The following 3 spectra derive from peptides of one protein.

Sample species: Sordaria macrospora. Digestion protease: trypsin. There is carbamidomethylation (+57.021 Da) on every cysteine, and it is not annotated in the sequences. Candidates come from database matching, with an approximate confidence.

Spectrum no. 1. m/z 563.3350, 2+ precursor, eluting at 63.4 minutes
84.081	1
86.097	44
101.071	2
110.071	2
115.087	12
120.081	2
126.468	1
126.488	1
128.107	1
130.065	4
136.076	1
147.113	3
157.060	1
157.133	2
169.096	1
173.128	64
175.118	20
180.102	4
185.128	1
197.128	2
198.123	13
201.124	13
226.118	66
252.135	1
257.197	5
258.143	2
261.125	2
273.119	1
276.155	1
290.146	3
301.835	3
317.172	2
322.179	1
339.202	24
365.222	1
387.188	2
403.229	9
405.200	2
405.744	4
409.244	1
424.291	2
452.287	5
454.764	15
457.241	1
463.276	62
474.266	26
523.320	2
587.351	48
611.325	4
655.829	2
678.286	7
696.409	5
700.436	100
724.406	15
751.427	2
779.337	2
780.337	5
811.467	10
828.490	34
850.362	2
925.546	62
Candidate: SIPQLLALDR
Reliability: 99%
Marked peaks: 700.436 is y6; 226.118 is int(PQ); 173.128 is a2; 463.276 is y8²⁺; 925.546 is y8; 587.351 is y5; 86.097 is immonium L/I; 828.490 is y7; 474.266 is y4; 339.202 is int(IPQ); 175.118 is y1; 454.764 is y8-NH3²⁺; 201.124 is b2; 198.123 is int(PQ-CO); 811.467 is y7-NH3; 403.229 is y3; 452.287 is int(IPQL); 405.744 is y7-H2O²⁺; 290.146 is y2; 101.071 is immonium Q; 157.133 is int(LA-CO); 523.320 is int(PQLLA); 185.128 is int(LA); 457.241 is y4-NH3; 273.119 is y2-NH3

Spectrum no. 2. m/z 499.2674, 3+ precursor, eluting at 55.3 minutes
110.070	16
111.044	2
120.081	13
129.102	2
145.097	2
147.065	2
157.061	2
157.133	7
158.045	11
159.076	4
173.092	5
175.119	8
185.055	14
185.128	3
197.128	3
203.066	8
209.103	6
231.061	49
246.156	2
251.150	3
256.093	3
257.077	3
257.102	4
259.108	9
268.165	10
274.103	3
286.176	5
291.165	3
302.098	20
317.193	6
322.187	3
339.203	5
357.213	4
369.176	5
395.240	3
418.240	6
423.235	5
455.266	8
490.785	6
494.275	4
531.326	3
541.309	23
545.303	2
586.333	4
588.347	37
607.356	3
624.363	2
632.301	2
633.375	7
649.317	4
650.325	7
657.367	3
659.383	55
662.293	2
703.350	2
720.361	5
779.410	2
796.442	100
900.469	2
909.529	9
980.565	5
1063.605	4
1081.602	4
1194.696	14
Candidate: N[Deamidated]DALTAIHAGLTAAR
Reliability: 95%
Marked peaks: 796.442 is y8; 659.383 is y7; 231.061 is b2; 588.347 is y6; 541.309 is y11²⁺; 302.098 is b3; 110.070 is immonium H; 1194.696 is y12; 268.165 is int(ALT-H2O); 909.529 is y9; 203.066 is a2; 455.266 is y9²⁺; 175.119 is y1; 157.133 is int(AL-CO); 633.375 is y13²⁺; 490.785 is y10²⁺; 317.193 is y3; 418.240 is y4; 209.103 is int(HA); 980.565 is y10; 423.235 is int(TAIH); 286.176 is int(ALT); 173.092 is int(TA); 1081.602 is y11; 1063.605 is y11-H2O; 357.213 is int(ALTA); 322.187 is int(AIH); 185.128 is int(AL); 251.150 is int(IH); 531.326 is y5; 274.103 is a3; 624.363 is y13-H2O²⁺; 145.097 is int(TA-CO); 779.410 is y8-NH3; 246.156 is y2

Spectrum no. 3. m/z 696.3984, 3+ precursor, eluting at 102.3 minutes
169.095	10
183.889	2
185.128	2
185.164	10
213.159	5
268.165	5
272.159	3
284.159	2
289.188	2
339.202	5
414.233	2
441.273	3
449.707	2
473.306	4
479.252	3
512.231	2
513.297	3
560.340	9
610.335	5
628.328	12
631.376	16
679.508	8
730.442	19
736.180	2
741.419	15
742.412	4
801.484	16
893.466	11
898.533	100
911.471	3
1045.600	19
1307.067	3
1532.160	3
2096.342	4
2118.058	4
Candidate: LVQESALSTIFPAVASALAAK
Reliability: 99%
Marked peaks: 898.533 is y10; 1045.600 is y11; 730.442 is y8; 801.484 is y9; 631.376 is y7; 741.419 is b7; 628.328 is b6; 185.164 is a2; 169.095 is int(PA); 560.340 is y6; 268.165 is int(PAV); 213.159 is b2; 339.202 is int(PAVA); 473.306 is y5; 911.471 is b9-H2O; 272.159 is y3-NH3; 185.128 is int(AL); 289.188 is y3

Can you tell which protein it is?
glutamate-5-semialdehyde dehydrogenase (SMACR_08386, A0A8S8ZL34).

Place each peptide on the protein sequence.
NDALTAIHAGLTAAR (31-45), SIPQLLALDR (192-201), LVQESALSTIFPAVASALAAK (269-289).

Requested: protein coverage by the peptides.
Out of 446 residues, 46; that is 10%.